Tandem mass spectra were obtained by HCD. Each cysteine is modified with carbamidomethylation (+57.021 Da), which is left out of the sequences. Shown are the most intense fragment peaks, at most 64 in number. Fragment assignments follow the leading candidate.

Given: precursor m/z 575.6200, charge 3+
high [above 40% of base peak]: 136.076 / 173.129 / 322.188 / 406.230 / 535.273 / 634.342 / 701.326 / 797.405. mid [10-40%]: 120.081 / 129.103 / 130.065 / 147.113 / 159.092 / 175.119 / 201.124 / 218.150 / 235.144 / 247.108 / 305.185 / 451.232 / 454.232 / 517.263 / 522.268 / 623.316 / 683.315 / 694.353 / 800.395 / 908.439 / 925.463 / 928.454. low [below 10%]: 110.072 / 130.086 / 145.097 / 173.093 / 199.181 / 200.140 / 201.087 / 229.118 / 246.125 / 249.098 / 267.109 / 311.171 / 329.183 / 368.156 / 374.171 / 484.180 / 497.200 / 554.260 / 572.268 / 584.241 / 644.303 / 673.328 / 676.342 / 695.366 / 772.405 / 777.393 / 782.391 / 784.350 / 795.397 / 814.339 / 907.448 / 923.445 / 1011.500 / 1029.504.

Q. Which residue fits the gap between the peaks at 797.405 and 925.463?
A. A residue mass of 128.059, that of glutamine (Q), matches the observed gap of 128.058.

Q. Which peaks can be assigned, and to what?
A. 147.113 is y1 +K | 218.150 is y2 +A | 305.185 is y3 +S | 406.230 is y4 +T | 535.273 is y5 +E | 634.342 is y6 +V | 797.405 is y7 +Y | 925.463 is y8 +Q | 200.140 is b2 +KA | 329.183 is b3 +E | 644.303 is b5 +EW | 701.326 is b6 +G | 800.395 is b7 +V | 928.454 is b8 +Q | 129.103 is y1-H2O | 130.086 is y1-NH3 | 201.124 is y2-NH3 | 517.263 is y5-H2O | 907.448 is y8-H2O | 908.439 is y8-NH3 | 454.232 is y8-H2O²⁺ | 311.171 is b3-H2O | 683.315 is b6-H2O | 782.391 is b7-H2O | 673.328 is a6 | 772.405 is a7 | 173.093 is internal-AE-CO | 201.087 is internal-AE | 229.118 is internal-VE | 136.076 is imm. Y | 159.092 is imm. W

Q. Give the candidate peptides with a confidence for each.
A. KAEEWGVQYVETSAK (confident)

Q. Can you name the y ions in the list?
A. y1, y2, y3, y4, y5, y6, y7 and y8.

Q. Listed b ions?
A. b2, b3, b5, b6, b7 and b8.